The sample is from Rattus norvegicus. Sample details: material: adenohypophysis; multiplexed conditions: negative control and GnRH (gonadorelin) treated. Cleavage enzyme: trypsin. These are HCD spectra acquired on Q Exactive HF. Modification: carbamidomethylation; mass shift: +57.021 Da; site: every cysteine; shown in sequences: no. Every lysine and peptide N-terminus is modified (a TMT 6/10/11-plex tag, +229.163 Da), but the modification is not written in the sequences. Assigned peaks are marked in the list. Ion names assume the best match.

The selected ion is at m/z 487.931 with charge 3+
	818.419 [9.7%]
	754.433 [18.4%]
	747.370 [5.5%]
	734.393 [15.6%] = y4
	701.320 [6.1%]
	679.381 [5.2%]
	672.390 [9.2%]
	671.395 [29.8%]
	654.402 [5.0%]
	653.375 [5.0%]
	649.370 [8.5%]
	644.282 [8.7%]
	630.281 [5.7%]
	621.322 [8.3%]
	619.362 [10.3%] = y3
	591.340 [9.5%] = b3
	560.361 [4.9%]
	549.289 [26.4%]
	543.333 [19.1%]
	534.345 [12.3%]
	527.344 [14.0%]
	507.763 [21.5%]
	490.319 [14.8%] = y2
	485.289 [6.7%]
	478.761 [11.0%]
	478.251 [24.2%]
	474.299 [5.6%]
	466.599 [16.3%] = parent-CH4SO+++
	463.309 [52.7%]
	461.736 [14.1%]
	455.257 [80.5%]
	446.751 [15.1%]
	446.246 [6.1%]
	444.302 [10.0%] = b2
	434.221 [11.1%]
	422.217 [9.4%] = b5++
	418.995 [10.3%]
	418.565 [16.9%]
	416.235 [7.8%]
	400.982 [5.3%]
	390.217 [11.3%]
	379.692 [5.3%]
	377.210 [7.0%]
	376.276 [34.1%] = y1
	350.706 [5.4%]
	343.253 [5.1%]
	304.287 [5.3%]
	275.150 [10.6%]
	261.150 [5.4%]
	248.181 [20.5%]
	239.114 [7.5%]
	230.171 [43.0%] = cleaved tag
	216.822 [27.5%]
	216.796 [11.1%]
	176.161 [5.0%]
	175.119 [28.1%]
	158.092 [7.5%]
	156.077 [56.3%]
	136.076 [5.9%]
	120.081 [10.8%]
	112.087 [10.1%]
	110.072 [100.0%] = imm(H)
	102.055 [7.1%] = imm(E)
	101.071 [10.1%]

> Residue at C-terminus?
K, that is, lysine.

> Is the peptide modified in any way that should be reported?
Affirmative: oxidation on M3.

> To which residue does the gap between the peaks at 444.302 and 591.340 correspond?
Observed 147.038, residue mass 147.035, matched to methionine (M) with oxidation.

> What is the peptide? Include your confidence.
TIM[Oxidation]HDENK
Posterior probability: 0.99

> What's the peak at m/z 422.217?
m/z 422.217 corresponds to b5++, i.e. the first 5 residues (TIMHD), charge 2+.

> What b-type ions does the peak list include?
b2, b3 and b5.

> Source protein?
Dedicator of cyto-kinesis 1 (Dock1, A0ABK0LYE1), residues 1207 to 1214; the same sequence is also encoded elsewhere (other genes: 1).